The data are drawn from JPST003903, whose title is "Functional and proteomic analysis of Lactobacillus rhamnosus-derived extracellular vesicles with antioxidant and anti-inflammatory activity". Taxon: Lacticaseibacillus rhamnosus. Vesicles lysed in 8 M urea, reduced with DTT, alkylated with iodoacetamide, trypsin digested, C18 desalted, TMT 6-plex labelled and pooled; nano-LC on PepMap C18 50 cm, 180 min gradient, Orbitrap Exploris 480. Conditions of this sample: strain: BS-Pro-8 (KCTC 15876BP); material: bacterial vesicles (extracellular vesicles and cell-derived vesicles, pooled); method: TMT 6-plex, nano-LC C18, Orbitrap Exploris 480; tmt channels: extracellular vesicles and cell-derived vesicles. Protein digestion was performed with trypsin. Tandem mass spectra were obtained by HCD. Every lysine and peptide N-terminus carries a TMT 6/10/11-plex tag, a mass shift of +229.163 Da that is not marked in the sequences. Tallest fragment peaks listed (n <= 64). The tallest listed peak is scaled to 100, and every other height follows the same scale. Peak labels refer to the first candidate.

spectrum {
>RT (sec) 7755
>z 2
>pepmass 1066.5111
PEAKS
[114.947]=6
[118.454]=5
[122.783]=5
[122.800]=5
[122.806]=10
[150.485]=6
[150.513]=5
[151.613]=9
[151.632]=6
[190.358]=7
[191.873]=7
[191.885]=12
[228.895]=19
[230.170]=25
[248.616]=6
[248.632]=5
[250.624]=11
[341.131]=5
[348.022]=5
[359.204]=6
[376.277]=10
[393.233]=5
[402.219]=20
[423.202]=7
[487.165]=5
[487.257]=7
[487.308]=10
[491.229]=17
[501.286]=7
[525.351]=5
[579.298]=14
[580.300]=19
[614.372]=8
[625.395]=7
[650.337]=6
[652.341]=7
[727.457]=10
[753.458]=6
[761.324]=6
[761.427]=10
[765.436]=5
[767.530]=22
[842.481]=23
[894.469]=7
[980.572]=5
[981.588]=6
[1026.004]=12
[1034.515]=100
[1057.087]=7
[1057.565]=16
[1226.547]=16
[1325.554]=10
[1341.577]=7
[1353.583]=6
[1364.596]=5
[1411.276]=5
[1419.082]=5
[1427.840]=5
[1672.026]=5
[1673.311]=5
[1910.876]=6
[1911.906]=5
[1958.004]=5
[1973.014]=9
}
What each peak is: cleaved tag (230.17) | y3-CH4SO (359.20) | b2 (402.22) | y3 (423.20) | b3 (501.29) | b4 (614.37) | b5 (727.46) | b6 (842.48) | precursor-CH4SO^2 (1034.52) | y11-CH4SO (1226.55) | y12-CH4SO (1341.58)
Candidate: GDVLIDGGNTFFEDTM(+15.99)R, probability 90%
Mods: oxidation on M16 | Calculated mass: 2131.0095 Da | Bonds covered: 6 of 16 | Neutral mass: 2131.008 Da | Residues the ladder does not order: G1-D2, G7-D14, T15-R17